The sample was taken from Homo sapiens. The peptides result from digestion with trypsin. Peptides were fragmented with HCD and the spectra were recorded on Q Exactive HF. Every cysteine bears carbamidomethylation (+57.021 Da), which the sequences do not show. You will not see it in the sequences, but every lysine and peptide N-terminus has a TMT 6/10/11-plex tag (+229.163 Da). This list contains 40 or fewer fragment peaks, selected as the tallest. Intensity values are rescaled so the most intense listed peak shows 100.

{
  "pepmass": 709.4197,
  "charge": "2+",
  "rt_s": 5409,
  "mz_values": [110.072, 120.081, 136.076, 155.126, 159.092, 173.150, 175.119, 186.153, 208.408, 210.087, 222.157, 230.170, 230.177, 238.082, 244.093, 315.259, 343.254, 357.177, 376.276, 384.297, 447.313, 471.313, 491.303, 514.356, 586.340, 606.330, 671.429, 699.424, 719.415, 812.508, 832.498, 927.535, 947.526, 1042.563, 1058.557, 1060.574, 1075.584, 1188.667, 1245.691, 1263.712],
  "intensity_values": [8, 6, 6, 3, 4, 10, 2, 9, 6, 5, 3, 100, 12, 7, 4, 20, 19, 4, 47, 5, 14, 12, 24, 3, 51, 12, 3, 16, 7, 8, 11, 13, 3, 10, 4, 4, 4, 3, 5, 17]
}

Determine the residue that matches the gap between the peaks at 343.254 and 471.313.
The spacing comes out at 128.059. That corresponds to glutamine (Q), residue mass 128.059.

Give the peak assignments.
376.276 y_1, 491.303 y_2, 606.330 y_3, 719.415 y_4, 832.498 y_5, 947.526 y_6, 1075.584 y_7, 343.254 b_1, 471.313 b_2, 586.340 b_3, 699.424 b_4, 812.508 b_5, 927.535 b_6, 1042.563 b_7, 1058.557 y_7-NH3, 315.259 a_1, 671.429 a_4, 244.093 int(QD), 357.177 int(QDL), 230.170 tag ion

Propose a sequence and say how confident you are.
IQDLIDDK
Confidence: 0.99
Close rivals: nothing close

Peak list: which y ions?
y1, y2, y3, y4, y5, y6 and y7.

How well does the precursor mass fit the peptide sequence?
Error in ppm: +1.3 (calculated m/z 709.4188).